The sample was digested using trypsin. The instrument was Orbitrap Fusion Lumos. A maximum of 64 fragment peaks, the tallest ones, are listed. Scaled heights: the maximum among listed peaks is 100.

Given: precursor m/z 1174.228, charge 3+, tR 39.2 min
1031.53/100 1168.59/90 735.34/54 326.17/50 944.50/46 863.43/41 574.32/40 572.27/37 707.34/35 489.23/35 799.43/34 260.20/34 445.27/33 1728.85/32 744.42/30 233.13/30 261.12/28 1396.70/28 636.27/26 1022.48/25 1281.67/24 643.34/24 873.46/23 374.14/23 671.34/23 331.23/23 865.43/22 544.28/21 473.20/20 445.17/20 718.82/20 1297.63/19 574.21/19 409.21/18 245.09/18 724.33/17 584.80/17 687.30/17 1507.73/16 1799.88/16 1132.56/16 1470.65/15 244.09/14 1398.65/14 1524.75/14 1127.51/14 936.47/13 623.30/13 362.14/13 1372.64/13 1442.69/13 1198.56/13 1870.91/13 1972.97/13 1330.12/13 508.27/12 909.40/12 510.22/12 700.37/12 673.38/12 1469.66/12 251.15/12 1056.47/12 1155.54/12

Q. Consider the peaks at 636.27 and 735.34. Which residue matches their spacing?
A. A gap of 99.07 fits valine (V), residue mass 99.07.

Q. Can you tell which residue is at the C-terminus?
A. K, lysine.

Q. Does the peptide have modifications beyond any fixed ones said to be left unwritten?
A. Yes. Modification list: oxidation on M5 and oxidation on M9.

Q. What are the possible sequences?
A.
  YPLDM[Oxidation]VKPM[Oxidation]EAELTAAGFQDLHSAEAVENAIK 99%

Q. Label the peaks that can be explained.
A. y2 +IK (260.20); y3 +A (331.23); y4 +N (445.27); y5 +E (574.32); y6 +V (673.38); y7 +A (744.42); y8 +E (873.46); y9 +A (944.50); y10 +S (1031.53); y11 +H (1168.59); y11^2+ (584.80); y12 +L (1281.67); y13 +D (1396.70); y14 +Q (1524.75); y16 +GF (1728.85); y17 +A (1799.88); y18 +A (1870.91); b2 +YP (261.12); b4 +LD (489.23); b5 +M[Oxidation] (636.27); b6 +V (735.34); b7 +K (863.43); b12^2+ (718.82); y14-NH3 (1507.73); b5-CH4SO (572.27); b6-CH4SO (671.34); b7-CH4SO (799.43); b12-CH4SO (1372.64); a2 (233.13); a6 (707.34); int. QD (244.09); int. PM[Oxidation] (245.09); int. LH (251.15); int. PLD (326.17); int. DM[Oxidation]V (362.14); int. PM[Oxidation]E (374.14); int. PM[Oxidation]EA (445.17); int. PLDM[Oxidation] (473.20); int. PM[Oxidation]EAE (574.21); int. PM[Oxidation]EAEL (687.30); int. PLDM[Oxidation]VK (700.37)

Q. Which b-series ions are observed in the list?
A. b2, b4, b5, b6, b7 and b12.

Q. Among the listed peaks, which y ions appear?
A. y2, y3, y4, y5, y6, y7, y8, y9, y10, y11, y12, y13, y14, y16, y17 and y18.

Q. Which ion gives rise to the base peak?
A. m/z 1031.53 corresponds to y10, i.e. the last 10 residues (SAEAVENAIK), charge 1+.